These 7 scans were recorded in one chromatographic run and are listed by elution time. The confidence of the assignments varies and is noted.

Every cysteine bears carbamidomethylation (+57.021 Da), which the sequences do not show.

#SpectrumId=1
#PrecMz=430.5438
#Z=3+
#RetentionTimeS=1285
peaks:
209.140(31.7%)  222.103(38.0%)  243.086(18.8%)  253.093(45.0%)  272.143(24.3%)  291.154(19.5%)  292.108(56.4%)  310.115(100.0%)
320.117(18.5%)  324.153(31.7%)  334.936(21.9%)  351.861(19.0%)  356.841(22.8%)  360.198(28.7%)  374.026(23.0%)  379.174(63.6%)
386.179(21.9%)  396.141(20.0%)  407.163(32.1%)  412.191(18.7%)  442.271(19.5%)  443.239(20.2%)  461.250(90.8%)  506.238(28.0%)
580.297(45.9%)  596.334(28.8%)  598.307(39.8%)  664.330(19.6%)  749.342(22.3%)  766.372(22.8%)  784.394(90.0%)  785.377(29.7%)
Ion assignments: 310.115 -> internal GDH, 461.250 -> y4, 784.394 -> y6, 379.174 -> a4, 580.297 -> y5-H2O, 598.307 -> y5, 407.163 -> b4, 360.198 -> y3, 506.238 -> b5, 766.372 -> y6-H2O, 443.239 -> y4-H2O
Assignment: PGDHVWHTANR (firm, 99%)
Mods: none
Monoisotopic mass: 1288.6061 Da
Bond coverage: 5 of 10
Peptide ends: one end was not made by the enzyme

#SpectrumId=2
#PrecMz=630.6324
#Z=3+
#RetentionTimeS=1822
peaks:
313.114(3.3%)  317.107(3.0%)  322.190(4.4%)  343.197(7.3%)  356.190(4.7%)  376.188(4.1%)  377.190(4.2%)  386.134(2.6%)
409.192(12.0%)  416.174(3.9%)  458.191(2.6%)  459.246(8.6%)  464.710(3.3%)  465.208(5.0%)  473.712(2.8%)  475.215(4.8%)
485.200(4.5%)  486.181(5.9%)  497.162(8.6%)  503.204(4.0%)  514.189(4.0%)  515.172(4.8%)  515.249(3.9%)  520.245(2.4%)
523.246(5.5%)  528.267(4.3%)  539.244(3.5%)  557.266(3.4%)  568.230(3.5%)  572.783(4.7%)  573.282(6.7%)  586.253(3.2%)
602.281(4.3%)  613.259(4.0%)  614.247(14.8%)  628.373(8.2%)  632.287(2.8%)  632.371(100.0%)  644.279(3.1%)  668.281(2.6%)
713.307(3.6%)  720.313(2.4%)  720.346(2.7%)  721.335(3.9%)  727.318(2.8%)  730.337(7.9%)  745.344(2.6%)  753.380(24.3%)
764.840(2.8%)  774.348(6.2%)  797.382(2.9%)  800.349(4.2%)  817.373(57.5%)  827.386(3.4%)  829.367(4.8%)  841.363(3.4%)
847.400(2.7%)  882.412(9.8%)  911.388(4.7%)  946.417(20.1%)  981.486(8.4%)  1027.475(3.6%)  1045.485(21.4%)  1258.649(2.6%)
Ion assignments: 817.373 -> y6, 753.380 -> y6-CH4SO, 1045.485 -> y8, 946.417 -> y7, 409.192 -> y6++, 459.246 -> y3, 981.486 -> y8-CH4SO, 343.197 -> b3, 573.282 -> y4, 774.348 -> y13++, 523.246 -> y8++, 829.367 -> y14-H2O++, 572.783 -> y9++, 322.190 -> y2, 800.349 -> y6-NH3, 377.190 -> y6-CH4SO++, 416.174 -> internal N(+0.98)SNV, 1027.475 -> y8-H2O, 827.386 -> b8-H2O, 464.710 -> y7-H2O++, 317.107 -> internal N(+0.98)SN, 632.287 -> b6, 473.712 -> y7++
Assignment: TLQSN(+0.98)SNVVEPM(+15.99)NHFR (tentative, 60%) or TLQSNSN(+0.98)VVEPM(+15.99)NHFR (speculative, 10%)
The doubt is over which residue is modified.

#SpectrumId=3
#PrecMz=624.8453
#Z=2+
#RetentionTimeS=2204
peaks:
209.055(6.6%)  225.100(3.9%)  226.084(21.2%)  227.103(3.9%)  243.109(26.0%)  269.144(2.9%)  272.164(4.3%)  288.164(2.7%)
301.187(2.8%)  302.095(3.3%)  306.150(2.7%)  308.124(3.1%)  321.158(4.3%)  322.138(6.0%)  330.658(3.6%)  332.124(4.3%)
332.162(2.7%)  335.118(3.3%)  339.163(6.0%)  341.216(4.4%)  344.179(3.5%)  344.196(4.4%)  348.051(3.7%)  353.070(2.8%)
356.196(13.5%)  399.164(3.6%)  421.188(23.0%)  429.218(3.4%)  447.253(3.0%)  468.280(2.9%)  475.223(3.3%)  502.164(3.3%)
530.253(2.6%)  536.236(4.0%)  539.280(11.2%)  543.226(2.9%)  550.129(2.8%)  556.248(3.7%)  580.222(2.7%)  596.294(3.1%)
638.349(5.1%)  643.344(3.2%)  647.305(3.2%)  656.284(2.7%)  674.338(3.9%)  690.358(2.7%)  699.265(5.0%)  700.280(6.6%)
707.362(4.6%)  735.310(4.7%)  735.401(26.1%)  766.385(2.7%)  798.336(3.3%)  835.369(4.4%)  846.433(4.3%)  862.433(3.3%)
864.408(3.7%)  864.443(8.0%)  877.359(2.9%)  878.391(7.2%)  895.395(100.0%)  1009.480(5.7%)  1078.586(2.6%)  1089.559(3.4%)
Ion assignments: 735.401 -> y7, 539.280 -> y5, 864.443 -> y8, 638.349 -> y6, 846.433 -> y8-H2O
Assignment: AVTIEPVSYAAK (good, 90%)
Mods: none
Monoisotopic mass: 1247.6762 Da
Bond coverage: 4 of 11

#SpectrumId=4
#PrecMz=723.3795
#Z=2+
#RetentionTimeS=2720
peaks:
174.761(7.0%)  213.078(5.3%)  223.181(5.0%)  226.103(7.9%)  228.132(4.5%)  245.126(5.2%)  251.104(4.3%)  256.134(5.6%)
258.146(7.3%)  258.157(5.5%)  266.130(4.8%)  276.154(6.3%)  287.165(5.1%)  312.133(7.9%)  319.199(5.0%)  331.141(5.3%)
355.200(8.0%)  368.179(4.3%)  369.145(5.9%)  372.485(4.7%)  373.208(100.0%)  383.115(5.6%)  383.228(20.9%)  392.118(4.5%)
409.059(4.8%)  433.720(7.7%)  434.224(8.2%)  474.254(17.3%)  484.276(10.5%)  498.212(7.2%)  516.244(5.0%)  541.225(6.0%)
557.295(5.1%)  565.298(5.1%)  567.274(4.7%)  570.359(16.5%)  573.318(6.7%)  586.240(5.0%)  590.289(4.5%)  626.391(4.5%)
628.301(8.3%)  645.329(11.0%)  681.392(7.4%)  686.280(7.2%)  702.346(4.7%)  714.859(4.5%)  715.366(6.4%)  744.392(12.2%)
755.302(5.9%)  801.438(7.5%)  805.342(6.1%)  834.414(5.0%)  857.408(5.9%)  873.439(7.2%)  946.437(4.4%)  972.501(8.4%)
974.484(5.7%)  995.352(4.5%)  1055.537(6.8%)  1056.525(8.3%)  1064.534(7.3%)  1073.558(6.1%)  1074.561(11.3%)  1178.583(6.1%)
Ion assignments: 373.208 -> y3, 383.228 -> b3, 474.254 -> y4, 744.392 -> b6, 645.329 -> b5, 972.501 -> b8, 1056.525 -> b9-NH3, 628.301 -> b5-NH3, 355.200 -> y3-H2O, 801.438 -> y7, 258.146 -> y2-H2O, 873.439 -> b7, 1055.537 -> b9-H2O, 573.318 -> y5, 715.366 -> precursor-NH3++ M+1, 276.154 -> y2, 1073.558 -> b9, 714.859 -> precursor-NH3++
Assignment: (+26.02)-KIDFDVEVTPEK (tentative, 60%)

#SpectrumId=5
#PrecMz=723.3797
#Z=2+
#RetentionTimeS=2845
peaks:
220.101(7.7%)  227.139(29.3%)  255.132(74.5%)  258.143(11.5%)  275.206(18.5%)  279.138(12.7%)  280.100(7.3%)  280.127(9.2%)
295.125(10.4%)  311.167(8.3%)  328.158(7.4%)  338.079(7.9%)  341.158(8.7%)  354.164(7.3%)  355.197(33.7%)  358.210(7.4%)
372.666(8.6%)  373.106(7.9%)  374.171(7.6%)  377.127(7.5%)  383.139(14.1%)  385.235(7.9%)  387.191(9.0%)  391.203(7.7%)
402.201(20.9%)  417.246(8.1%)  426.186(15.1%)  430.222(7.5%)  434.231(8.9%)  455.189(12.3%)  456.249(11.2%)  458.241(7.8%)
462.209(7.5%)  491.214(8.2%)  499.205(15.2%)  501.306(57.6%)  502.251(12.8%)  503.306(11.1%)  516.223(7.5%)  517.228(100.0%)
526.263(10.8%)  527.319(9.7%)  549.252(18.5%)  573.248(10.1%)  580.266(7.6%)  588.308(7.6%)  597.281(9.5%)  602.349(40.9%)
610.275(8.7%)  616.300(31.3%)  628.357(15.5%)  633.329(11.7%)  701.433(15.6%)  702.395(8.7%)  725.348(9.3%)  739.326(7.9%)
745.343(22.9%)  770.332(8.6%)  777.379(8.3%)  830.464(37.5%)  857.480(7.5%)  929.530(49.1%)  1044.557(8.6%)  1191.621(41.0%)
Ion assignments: 517.228 -> b4, 255.132 -> b2, 501.306 -> y4, 929.530 -> y8, 1191.621 -> y10, 602.349 -> y5, 830.464 -> y7, 355.197 -> internal PEK, 616.300 -> b5, 227.139 -> a2, 745.343 -> b6, 402.201 -> b3, 275.206 -> y2, 701.433 -> y6, 258.143 -> internal EK, 456.249 -> internal TPEK, 1044.557 -> y9, 491.214 -> internal FDVE
Assignment: (+26.02)-IDFDVEVTPEKK (good, 90%)
Mods: an acetaldehyde adduct on the N-terminus
Monoisotopic mass: 1444.7450 Da
Bond coverage: 8 of 11

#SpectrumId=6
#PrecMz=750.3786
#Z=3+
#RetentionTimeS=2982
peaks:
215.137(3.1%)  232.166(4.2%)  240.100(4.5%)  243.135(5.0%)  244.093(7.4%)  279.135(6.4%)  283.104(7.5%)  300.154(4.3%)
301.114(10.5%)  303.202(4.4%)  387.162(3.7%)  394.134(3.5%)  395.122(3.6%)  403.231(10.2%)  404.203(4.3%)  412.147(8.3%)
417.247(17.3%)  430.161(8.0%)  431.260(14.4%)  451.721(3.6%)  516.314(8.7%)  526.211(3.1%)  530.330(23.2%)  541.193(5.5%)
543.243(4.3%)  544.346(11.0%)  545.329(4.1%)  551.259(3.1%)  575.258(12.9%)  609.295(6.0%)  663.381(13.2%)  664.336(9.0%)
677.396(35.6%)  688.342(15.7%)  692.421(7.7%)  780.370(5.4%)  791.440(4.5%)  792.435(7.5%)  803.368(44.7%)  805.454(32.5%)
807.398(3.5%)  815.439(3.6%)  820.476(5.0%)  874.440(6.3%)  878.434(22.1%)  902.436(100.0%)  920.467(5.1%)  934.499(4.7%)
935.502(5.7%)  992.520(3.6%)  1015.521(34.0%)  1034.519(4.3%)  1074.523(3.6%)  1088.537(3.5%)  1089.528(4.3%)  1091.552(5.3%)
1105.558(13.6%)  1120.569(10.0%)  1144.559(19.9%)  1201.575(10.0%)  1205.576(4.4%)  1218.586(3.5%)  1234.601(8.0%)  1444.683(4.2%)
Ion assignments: none
Assignment: not identified

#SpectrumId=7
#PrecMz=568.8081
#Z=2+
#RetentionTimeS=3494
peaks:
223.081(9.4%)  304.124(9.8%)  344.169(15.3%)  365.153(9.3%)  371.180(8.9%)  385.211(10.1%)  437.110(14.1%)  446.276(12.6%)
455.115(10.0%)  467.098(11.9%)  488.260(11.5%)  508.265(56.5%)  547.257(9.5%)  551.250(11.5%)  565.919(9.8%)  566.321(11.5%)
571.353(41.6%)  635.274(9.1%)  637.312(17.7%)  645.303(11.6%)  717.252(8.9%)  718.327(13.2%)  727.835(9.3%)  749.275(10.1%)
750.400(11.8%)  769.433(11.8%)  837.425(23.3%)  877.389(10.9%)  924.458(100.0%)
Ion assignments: 924.458 -> y7, 508.265 -> y3, 837.425 -> y6, 637.312 -> y4, 344.169 -> y2-NH3, 750.400 -> y5
Assignment: LVSSLEFWR (firm, 99%)
Mods: none
Monoisotopic mass: 1135.6026 Da
Bond coverage: 5 of 8
Peptide ends: one end was not made by the enzyme

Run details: The sample was prepared from Arabidopsis thaliana. GS-tagged KNL2 was affinity-purified on IgG magnetic beads from PSB-D cell extracts, separated by SDS-PAGE, and the gel lanes were sliced and digested in-gel with trypsin. Peptides were run on a C18 nanoLC coupled to a maXis plus UHR-QTOF with DDA and CID. Experimental condition: extract: IgG bead affinity purification, in-gel tryptic digest. Proteolysis was carried out with trypsin. Run on maXis.